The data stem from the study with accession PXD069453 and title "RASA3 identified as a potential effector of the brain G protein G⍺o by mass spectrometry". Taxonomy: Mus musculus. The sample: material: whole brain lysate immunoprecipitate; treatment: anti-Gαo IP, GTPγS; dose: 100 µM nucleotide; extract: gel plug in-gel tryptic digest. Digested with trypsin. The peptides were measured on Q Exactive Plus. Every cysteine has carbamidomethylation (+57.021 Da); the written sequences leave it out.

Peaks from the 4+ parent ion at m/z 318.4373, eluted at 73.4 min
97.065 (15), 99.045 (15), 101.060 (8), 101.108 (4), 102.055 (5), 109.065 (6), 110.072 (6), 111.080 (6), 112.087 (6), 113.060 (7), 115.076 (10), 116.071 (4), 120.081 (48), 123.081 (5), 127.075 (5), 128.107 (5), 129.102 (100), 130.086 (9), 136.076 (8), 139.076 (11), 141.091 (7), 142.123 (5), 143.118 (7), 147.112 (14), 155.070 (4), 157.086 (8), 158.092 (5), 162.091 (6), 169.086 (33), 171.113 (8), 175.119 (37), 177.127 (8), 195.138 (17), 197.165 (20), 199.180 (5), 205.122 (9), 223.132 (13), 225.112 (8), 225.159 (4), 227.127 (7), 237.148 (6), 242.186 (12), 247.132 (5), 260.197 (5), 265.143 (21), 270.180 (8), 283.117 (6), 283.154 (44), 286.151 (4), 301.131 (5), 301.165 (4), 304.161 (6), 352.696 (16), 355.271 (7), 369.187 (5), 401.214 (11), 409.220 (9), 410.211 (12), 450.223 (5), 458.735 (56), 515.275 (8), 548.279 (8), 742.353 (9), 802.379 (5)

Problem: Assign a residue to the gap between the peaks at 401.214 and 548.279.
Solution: The residue mass of phenylalanine (F) is 147.068, which matches the gap of 147.065.

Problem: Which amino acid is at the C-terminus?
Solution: Arginine, symbol R.

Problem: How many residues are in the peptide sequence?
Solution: 10 amino acid residues.

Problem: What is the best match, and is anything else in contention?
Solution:
1. IKIPDRFPER (confidence 99%)

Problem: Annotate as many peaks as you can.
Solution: 458.735 = y7^2, 120.081 = imm F, 175.119 = y1, 352.696 = y5^2, 410.211 = y6^2, 242.186 = b2, 401.214 = y3, 742.353 = int PDRFPE, 548.279 = y4, 515.275 = y8^2, 355.271 = b3, 112.087 = imm R-17, 304.161 = y2, 158.092 = y1-17, 450.223 = y7-17^2, 802.379 = y6-17, 369.187 = int PDR, 102.055 = imm E, 225.159 = b2-17, 286.151 = y2-18, 101.108 = imm K

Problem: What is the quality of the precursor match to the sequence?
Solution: The m/z calculates to 318.4371, so the error is +0.6 ppm.

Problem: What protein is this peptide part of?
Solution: BTB/POZ domain-containing protein KCTD16 (Kctd16, Q5DTY9), residues 404 to 413.